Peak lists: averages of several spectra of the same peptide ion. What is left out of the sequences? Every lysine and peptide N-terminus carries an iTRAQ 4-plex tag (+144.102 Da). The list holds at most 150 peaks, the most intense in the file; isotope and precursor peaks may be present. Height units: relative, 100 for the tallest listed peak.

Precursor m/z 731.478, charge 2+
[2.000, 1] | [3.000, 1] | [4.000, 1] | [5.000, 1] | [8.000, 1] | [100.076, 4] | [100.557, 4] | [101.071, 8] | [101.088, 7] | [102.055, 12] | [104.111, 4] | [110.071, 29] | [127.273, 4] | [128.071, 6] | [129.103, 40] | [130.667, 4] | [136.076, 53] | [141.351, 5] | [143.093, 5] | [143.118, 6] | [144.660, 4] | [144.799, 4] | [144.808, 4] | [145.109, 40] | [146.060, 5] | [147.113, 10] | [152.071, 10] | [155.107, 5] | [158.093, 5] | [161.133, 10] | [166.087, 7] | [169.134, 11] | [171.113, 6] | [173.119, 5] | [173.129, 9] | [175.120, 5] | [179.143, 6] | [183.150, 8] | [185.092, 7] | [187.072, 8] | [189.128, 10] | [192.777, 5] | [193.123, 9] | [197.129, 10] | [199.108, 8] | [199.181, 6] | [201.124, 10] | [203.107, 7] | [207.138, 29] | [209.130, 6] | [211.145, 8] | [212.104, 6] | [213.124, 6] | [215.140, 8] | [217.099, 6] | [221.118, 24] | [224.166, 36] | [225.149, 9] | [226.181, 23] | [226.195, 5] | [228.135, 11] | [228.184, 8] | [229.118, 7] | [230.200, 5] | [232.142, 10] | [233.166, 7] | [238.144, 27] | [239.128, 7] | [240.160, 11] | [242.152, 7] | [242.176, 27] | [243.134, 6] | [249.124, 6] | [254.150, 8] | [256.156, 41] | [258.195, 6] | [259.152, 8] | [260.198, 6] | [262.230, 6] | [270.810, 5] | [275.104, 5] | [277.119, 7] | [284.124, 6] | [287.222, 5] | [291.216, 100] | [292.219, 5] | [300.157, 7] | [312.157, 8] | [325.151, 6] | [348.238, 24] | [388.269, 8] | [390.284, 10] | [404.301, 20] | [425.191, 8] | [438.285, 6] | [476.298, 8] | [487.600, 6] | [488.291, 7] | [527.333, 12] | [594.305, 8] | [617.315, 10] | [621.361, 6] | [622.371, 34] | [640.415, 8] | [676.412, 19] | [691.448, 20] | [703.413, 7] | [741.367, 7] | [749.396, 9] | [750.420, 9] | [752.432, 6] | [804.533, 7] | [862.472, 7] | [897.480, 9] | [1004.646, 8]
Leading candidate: SIISLISTIVK 90%
Mods: only the fixed ones
Elemental formula: C62[13C]6H124N14[15N]2O18
Matched intensity: 18%
Order not shown by the fragments: S4-L5, S7-I9
Peak annotations: 145.109: tag ion; 232.142: b(1); 291.216: y(1); 292.219: y(1) 13C; 390.284: y(2); 527.333: b(4)-H2O; 640.415: b(5)-H2O; 691.448: y(5); 804.533: y(6); 1004.646: y(8)

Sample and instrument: The sample was sourced from Plasmodium falciparum. The method of fragmentation was HCD.